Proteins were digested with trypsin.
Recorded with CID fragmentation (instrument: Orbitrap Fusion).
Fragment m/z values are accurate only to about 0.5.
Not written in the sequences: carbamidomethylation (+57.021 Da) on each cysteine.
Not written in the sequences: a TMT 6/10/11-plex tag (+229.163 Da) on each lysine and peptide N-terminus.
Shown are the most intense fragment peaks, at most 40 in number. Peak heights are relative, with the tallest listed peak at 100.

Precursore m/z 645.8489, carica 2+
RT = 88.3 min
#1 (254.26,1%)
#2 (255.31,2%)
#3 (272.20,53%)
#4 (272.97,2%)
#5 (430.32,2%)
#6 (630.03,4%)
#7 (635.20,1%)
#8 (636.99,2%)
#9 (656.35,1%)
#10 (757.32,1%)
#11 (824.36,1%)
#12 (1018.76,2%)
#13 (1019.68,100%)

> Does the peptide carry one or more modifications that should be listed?
Negative.

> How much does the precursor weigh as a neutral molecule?
The calculation (m/z − 1.00728) × 2 returns 1289.683 Da.

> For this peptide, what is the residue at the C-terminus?
Arginine [R].

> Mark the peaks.
272.20 (y2), 430.32 (b2), 656.35 (b4), 1019.68 (b7)

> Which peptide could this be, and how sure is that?
SLPETFDPR
Estimated confidence: firm, 99%